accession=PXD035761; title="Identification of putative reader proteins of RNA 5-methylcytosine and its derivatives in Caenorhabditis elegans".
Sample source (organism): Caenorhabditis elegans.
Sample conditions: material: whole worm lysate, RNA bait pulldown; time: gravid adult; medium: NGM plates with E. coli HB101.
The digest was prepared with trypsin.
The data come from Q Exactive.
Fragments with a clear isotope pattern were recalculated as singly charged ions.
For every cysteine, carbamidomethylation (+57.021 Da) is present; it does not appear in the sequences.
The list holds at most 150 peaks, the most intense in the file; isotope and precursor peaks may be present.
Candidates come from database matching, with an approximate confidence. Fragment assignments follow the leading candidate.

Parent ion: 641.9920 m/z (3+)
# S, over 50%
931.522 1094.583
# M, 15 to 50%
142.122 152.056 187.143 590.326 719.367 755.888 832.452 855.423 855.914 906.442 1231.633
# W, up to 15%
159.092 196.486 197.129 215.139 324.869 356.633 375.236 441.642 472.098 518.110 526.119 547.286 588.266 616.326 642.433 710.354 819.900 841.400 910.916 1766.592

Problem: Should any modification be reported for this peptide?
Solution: Negative.

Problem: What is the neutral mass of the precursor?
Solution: Mass (neutral) 1922.954 Da, computed as (m/z − 1.00728) × 3.

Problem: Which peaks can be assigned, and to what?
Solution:
* 375.236 = y3 +SLR
* 590.326 = y5 +SQ
* 719.367 = y6 +E
* 832.452 = y7 +I
* 931.522 = y8 +V
* 1094.583 = y9 +Y
* 1231.633 = y10 +H
* 616.326 = y10²⁺
* 819.900 = y13²⁺ +EFM
* 855.423 = y14²⁺ +A
* 215.139 = b2 +LT
* 197.129 = b2-H2O
* 187.143 = a2

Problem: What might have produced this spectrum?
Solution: LTAEFMHYVIESQSLR
Chance of being right: 0.99
Alternative assignments: none

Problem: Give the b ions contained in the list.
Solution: b2.